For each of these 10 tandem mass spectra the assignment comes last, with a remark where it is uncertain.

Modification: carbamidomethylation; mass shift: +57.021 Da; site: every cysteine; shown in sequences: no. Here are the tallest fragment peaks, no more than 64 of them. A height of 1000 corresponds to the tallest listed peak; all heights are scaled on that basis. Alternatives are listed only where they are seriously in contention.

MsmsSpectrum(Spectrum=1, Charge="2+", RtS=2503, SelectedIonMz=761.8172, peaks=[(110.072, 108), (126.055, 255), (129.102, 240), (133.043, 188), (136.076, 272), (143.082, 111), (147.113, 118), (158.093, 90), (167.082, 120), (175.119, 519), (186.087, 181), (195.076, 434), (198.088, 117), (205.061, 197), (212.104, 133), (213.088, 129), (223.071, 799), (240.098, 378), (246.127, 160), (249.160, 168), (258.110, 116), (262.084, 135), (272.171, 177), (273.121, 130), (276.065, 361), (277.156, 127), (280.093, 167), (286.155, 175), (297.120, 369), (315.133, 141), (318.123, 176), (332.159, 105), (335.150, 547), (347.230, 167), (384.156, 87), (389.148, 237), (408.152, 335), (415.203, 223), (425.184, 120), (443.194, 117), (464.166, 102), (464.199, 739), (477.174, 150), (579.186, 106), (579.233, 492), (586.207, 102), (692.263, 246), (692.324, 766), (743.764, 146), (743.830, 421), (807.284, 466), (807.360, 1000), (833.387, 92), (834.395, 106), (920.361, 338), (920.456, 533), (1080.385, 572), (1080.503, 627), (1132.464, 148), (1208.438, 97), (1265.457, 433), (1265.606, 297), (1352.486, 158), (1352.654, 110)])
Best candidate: (ac)-QSGQCLDIDECR
Assignment confidence: 99%
Lower-ranked matches: none
Theoretical neutral mass: 1521.6188 Da
Fragment annotation:
C(cam) immonium	133.04
a1	143.08
y1-NH3	158.09
y1	175.12
b2-H2O	240.10
b2	258.11
int(SGQ)	273.12
b3-H2O	297.12
b3	315.13
y2-NH3	318.12
y2	335.15
int(CLD)	389.15
b4-H2O	425.18
b4	443.19
y3	464.20
y4	579.23
b5-NH3	586.21

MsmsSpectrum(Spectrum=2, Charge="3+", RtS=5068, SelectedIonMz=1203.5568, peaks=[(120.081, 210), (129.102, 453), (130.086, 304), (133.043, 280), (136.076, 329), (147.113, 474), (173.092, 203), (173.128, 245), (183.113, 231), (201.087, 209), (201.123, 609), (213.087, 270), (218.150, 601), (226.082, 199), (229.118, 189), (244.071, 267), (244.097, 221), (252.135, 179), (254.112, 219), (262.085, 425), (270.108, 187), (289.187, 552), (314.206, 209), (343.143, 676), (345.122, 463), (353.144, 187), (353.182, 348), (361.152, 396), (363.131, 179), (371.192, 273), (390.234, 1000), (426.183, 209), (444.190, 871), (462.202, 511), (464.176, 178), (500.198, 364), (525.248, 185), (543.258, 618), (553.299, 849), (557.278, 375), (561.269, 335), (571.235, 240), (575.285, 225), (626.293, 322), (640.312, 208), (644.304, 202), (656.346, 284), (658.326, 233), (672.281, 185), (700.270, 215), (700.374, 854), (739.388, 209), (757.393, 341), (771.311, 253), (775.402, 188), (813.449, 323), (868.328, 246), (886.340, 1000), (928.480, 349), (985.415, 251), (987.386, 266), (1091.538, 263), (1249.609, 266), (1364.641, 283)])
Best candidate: VTCTVLTPDGTEAEADVIENEDGTYDIFYTAAK
Assignment confidence: 99%
Lower-ranked matches: none
Theoretical neutral mass: 3607.6400 Da
Fragment annotation:
F immonium	120.08
y1-H2O	129.10
y1-NH3	130.09
C(cam) immonium	133.04
Y immonium	136.08
y1	147.11
int(TA)	173.09
a2	173.13
b2-H2O	183.11
int(EA)	201.09
b2	201.12
int(PD)	213.09
y2	218.15
int(DI)	229.12
int(TC)	262.09
int(PDG)	270.11
y3	289.19
int(TVL)	314.21
b3-H2O	343.14
int(TCT-H2O)	345.12
b3	361.15
int(TCT)	363.13
y4	390.23
b4-H2O	444.19
b4	462.20
int(PDGTE)	500.20
b5-H2O	543.26
y5	553.30
b5	561.27
int(PDGTEA)	571.24
b6-H2O	656.35
b7-H2O	757.39
b7	775.40
y7	813.45
y8	928.48
y9	1091.54
y11	1249.61
y12	1364.64

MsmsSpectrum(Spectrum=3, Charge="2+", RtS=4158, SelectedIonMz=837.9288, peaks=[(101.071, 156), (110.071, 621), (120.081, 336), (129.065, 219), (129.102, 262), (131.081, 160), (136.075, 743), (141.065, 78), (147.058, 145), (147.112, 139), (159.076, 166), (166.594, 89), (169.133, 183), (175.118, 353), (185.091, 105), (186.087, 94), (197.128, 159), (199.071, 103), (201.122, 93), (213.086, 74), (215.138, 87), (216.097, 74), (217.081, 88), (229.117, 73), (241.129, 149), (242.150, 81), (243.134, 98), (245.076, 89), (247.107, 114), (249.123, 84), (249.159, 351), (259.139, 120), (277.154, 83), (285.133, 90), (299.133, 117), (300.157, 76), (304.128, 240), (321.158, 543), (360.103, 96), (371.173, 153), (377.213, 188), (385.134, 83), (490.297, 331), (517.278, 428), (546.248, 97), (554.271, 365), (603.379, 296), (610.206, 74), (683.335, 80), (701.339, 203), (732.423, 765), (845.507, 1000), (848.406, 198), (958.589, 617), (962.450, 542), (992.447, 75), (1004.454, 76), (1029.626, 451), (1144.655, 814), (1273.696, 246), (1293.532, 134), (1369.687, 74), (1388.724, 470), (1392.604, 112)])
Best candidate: GAGTN(deam)EDALIEILTTR
Assignment confidence: 99%
Lower-ranked matches: none
Theoretical neutral mass: 1673.8472 Da
Fragment annotation:
a2	101.07
b2	129.07
int(GT-CO)	131.08
int(GT-H2O)	141.07
int(GT)	159.08
y1	175.12
b3	186.09
int(LT-H2O)	197.13
int(TN(deam)-H2O)	199.07
int(LT)	215.14
int(TN(deam))	217.08
int(IE)	243.13
int(N(deam)E)	245.08
y2-NH3	259.14
int(DAL)	300.16
int(N(deam)ED)	360.10
y3	377.21
b5-NH3	385.13
y4	490.30
y5	603.38
y6	732.42
y7	845.51
y8	958.59
y9	1029.63
y10	1144.66
y11	1273.70
y12	1388.72

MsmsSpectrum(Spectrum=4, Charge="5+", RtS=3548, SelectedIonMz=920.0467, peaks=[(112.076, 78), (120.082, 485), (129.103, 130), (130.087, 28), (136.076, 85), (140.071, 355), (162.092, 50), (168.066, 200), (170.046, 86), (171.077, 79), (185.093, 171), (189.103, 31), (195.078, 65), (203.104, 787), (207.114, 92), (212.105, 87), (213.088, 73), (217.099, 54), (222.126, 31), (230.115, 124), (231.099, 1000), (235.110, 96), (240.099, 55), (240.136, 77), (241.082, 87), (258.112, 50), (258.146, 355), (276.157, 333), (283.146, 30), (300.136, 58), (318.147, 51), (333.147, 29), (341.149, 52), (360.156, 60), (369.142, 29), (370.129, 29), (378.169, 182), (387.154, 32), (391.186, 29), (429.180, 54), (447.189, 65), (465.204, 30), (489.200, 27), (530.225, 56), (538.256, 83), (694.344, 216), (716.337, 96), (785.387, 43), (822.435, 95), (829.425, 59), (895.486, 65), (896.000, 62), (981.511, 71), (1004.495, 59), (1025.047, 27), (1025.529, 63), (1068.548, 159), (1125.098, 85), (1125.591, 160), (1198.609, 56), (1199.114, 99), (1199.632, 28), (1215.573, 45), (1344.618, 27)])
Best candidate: TEFSTQEEEQLRAQGSTDYFLSSGDKIRFFFEKGVFDEK
Assignment confidence: 90%
Lower-ranked matches: none
Theoretical neutral mass: 4595.1769 Da
Fragment annotation:
F immonium	120.08
y1-H2O	129.10
y1-NH3	130.09
Y immonium	136.08
a2	203.10
int(FS-CO)	207.11
int(TQ-H2O)	212.11
b2-H2O	213.09
int(FS-H2O)	217.10
int(TQ)	230.12
b2	231.10
int(FS)	235.11
int(QE-H2O)	240.10
int(QE)	258.11
y2-H2O	258.15
y2	276.16
b3-H2O	360.16
int(QEE-H2O)	369.14
b3	378.17
int(QEE)	387.15
y3	391.19
b4-H2O	447.19
b4	465.20
y4	538.26
y6	694.34
y7	822.44
y14++	895.49
y16++	981.51
y17++	1025.05
y18++	1068.55
y19++	1125.10
y19++ isotope	1125.59
y20++	1198.61
y20++ isotope	1199.11

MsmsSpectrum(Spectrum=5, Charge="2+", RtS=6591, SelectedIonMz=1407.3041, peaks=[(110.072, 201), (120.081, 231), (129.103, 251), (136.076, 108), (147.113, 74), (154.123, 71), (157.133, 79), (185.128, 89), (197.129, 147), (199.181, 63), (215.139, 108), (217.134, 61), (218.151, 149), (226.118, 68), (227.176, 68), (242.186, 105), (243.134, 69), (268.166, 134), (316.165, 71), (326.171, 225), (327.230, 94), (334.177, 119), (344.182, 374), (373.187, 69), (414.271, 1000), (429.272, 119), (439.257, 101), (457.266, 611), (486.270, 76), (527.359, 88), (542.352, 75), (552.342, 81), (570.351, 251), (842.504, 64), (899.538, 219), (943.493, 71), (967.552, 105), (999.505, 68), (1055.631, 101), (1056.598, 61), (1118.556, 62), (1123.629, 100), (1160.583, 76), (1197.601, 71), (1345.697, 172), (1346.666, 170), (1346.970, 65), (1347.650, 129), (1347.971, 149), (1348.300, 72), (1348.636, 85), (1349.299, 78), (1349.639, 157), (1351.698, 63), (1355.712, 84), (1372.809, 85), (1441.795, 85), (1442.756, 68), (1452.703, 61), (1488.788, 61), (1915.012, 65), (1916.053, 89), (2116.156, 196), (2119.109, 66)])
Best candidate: ITELLKPGDVLFDVFAGVGPFAIPVAK
Assignment confidence: 99%
Lower-ranked matches: none
Theoretical neutral mass: 2812.5779 Da
Fragment annotation:
F immonium	120.08
y1-H2O	129.10
y1	147.11
int(AI-CO)	157.13
int(AI)	185.13
b2-H2O	197.13
int(LL-CO)	199.18
b2	215.14
y2	218.15
int(LL)	227.18
int(LK)	242.19
int(EL)	243.13
int(PVA)	268.17
int(PFA)	316.17
b3-H2O	326.17
b3	344.18
int(GPFA)	373.19
y4	414.27
a4	429.27
b4-H2O	439.26
b4	457.27
y5	527.36
a5	542.35
b5-H2O	552.34
b5	570.35
y8	842.50
y9	899.54
b9	967.55
y11	1055.63
y14	1372.81
b13	1441.80
y21	2116.16

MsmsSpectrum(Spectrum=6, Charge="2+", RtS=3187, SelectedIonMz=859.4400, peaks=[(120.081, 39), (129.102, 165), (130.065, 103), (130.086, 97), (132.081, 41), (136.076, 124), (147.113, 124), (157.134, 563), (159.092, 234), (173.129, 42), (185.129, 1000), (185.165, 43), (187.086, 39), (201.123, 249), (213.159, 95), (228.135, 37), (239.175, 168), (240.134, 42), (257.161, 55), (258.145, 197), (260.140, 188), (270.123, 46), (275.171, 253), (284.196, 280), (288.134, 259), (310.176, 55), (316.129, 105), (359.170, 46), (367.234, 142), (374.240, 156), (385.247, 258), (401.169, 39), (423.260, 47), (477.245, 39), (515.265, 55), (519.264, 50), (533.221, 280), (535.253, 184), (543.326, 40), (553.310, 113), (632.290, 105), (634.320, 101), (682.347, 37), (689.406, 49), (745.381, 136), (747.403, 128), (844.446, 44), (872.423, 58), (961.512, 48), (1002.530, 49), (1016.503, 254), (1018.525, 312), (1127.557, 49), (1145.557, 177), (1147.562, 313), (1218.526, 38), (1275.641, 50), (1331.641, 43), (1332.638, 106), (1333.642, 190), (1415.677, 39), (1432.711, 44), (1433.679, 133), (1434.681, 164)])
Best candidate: ALVTWEGDVLVCVQ(deam)K
Assignment confidence: 90%
Lower-ranked matches: none
Theoretical neutral mass: 1716.8757 Da
Fragment annotation:
y1-H2O	129.10
y1-NH3	130.09
y1	147.11
a2	157.13
W immonium	159.09
int(VT-CO)	173.13
b2	185.13
int(LV-CO)	185.17
int(VT)	201.12
int(LV)	213.16
y2-H2O	258.15
int(TW-CO)	260.14
int(TW-H2O)	270.12
b3	284.20
int(TW)	288.13
int(WE)	316.13
b4-H2O	367.23
b4	385.25
int(EGDV)	401.17
y4	535.25
b5-H2O	553.31
y5	634.32
b6-H2O	682.35
y6	747.40
b8	872.42
y8	961.51
y9	1018.53
y10	1147.56
y11	1333.64
y12	1434.68

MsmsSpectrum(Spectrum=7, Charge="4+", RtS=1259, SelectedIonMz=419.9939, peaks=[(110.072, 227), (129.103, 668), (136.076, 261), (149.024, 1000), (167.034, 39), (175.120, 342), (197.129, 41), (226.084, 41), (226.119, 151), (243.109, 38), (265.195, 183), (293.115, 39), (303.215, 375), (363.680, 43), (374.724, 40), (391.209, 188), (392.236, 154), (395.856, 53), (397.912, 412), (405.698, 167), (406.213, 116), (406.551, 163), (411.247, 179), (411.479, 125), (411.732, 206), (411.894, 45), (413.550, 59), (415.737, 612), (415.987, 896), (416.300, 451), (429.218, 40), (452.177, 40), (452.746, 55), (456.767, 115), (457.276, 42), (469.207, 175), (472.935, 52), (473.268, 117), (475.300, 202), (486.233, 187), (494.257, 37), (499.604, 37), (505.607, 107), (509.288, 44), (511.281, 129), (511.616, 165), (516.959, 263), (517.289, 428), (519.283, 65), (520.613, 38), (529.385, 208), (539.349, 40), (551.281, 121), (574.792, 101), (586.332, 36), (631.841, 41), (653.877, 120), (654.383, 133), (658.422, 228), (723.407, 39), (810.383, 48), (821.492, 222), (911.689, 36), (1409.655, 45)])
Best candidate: KNQDNKKYEIIKR
Assignment confidence: 99%
Lower-ranked matches: none
Theoretical neutral mass: 1675.9370 Da
Fragment annotation:
Y immonium	136.08
y1	175.12
b2-NH3	226.12
int(NQ)	243.11
y4++	265.20
int(YE)	293.12
y2	303.22
y9+++	397.91
y6++	411.25
parent-NH3++++	415.74
parent-NH3++++ isotope	415.99
y3	416.30
b4-NH3	469.21
y7++	475.30
b4	486.23
y12+++	516.96
y12+++ isotope	517.29
int(YEII)	519.28
y4	529.39
y8++	539.35
b9++	574.79
y10++	653.88
y10++ isotope	654.38
y5	658.42
y6	821.49

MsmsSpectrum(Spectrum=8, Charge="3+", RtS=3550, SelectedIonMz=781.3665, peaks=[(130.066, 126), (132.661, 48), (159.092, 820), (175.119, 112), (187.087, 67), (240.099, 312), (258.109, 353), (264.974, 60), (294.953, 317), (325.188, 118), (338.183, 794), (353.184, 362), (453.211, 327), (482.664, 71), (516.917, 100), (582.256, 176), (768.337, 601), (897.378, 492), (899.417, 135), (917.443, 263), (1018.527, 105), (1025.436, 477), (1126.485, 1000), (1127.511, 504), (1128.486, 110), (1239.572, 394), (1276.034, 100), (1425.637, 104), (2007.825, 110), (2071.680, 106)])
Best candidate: EQIMTTNVWLTQEWEDYR
Assignment confidence: 99%
Lower-ranked matches: none
Theoretical neutral mass: 2341.0685 Da
Fragment annotation:
W immonium	159.09
y1	175.12
b2-H2O	240.10
b2	258.11
y2	338.18
b3-H2O	353.18
y3	453.21
y4	582.26
y5	768.34
y6	897.38
b8	917.44
y7	1025.44
y8	1126.49
y9	1239.57
y10	1425.64

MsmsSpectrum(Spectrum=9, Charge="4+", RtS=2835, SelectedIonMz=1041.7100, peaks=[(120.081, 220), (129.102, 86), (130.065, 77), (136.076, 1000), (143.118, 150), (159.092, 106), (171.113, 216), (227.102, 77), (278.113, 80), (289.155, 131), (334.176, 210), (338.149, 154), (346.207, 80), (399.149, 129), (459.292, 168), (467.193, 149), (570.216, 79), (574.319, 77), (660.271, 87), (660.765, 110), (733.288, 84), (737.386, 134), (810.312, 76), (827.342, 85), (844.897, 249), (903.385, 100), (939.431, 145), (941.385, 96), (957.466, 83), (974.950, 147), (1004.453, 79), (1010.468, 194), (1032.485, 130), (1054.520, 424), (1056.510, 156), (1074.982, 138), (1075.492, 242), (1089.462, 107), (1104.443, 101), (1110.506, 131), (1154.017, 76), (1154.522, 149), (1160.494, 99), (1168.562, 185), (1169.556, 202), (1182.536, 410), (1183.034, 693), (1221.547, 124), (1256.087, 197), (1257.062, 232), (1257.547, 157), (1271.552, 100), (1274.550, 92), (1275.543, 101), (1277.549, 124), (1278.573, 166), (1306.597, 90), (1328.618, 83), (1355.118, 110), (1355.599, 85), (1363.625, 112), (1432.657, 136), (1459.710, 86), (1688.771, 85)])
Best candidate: AVYPEGDGNWANYNTFGSAEAATSDDYKNPGYYDIQAK selected as M+1
Assignment confidence: 55%
Lower-ranked matches: AVYPEGDGNWAN(deam)YNTFGSAEAATSDDYKNPGYYDIQAK (confidence 20%); AVYPEGDGNWANYN(deam)TFGSAEAATSDDYKNPGYYDIQAK (confidence 15%)
Fragment annotation, taking the likeliest candidate:
F immonium	120.08
y1-H2O	129.10
Y immonium	136.08
a2	143.12
W immonium	159.09
b2	171.11
int(PE)	227.10
int(NY)	278.11
b3	334.18
y3	346.21
int(PEGD)	399.15
y4	459.29
int(PEGDGN)	570.22
y5	574.32
y6	737.39
b9	903.39
y16++	939.43
y8	957.47
y17++	974.95
y18++	1010.47
y9	1054.52
y19++	1074.98
y19++ isotope	1075.49
b10	1089.46
y20++	1110.51
y21++	1154.02
y21++ isotope	1154.52
b11	1160.49
y10	1168.56
y10 isotope	1169.56
y22++	1182.54
y22++ isotope	1183.03
b12	1274.55
b12 isotope	1275.54
y24++	1306.60
y25++	1363.63
y12	1459.71

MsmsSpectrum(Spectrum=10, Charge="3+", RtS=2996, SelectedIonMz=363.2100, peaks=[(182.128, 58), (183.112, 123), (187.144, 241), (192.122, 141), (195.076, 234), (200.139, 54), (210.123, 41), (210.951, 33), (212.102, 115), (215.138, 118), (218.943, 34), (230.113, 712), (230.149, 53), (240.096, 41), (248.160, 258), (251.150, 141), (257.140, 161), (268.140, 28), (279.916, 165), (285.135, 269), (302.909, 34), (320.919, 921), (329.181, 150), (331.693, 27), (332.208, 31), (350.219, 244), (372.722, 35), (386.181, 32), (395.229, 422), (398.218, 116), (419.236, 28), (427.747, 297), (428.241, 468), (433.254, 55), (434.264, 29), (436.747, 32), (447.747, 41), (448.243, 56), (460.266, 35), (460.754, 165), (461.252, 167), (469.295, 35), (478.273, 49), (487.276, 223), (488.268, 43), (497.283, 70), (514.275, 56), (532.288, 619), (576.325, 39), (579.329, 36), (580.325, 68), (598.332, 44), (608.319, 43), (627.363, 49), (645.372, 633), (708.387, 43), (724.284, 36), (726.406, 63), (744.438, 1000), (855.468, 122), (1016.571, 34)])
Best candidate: ITQVLHFTK selected as M+1
Assignment confidence: 70%
Lower-ranked matches: ITQ(deam)VLHFTK (confidence 15%)
Either deamidation, or the instrument picked a heavier isotope.
Fragment annotation, taking the likeliest candidate:
a2	187.14
int(TQ-H2O)	212.10
b2	215.14
int(TQ)	230.11
y2-H2O	230.15
y2	248.16
int(LH)	251.15
int(HF-CO)	257.14
int(HF)	285.14
int(TQV)	329.18
int(VLH)	350.22
y6++	372.72
int(HFT)	386.18
y3	395.23
int(LHF)	398.22
y7-H2O++	427.75
y7-NH3++	428.24
y8-H2O++	478.27
y8++	487.28
int(VLHF)	497.28
y4-H2O	514.28
y4	532.29
y5-H2O	627.36
y5	645.37
y6	744.44
y7-NH3	855.47

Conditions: The biological material was derived from Homo sapiens. Enzyme: trypsin. These are HCD spectra.